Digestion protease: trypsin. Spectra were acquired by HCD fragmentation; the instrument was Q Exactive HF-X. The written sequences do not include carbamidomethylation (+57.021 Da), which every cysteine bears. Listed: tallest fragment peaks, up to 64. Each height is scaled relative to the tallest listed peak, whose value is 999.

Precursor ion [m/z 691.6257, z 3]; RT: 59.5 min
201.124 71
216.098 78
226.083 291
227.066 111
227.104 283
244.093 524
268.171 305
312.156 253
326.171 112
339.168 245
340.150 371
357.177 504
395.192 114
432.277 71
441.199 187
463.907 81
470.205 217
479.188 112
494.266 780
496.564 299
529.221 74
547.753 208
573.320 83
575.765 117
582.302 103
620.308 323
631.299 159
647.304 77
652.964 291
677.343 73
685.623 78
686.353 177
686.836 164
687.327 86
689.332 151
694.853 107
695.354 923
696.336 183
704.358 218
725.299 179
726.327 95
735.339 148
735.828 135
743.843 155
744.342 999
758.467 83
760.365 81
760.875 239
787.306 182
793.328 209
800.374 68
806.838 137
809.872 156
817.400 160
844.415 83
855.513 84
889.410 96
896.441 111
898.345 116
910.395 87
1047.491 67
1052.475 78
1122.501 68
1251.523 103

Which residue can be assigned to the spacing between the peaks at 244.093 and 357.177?
Here the gap is 113.084, a match for leucine or isoleucine (L/I) with its residue mass of 113.084.

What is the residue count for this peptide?
Residue count: 17.

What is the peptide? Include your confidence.
  QDIMPEVDK[Label:2H(4)]QS[Phospho]GS[Phospho]PESR[Label:13C(6)] - 0.99

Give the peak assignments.
744.342 y13-H3PO4²⁺, 494.266 y4, 244.093 b2, 357.177 b3, 340.150 b3-NH3, 620.308 y6-H3PO4, 268.171 y2, 226.083 b2-H2O, 227.104 int(PE), 339.168 b3-H2O, 470.205 b4-H2O, 793.328 y13²⁺, 441.199 int(PEVD), 787.306 y7-H3PO4, 631.299 y11-H3PO4²⁺, 326.171 int(PEV), 227.066 b2-NH3, 910.395 b8-H2O, 573.320 int(PEVDK[Label:2H(4)]), 685.623 p-H2O³⁺, 216.098 a2, 1047.491 y9-H3PO4

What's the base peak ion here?
Ion y13-H3PO4²⁺ is the peak at m/z 744.342: the last 13 residues (PEVDKQSGSPESR), charge 2+ after loss of phosphoric acid.

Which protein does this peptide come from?
Nuclear receptor coactivator 7 (NCOA7, Q8NI08), residues 490 to 506.

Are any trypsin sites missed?
Zero missed sites.

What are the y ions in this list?
y2, y4 and y13.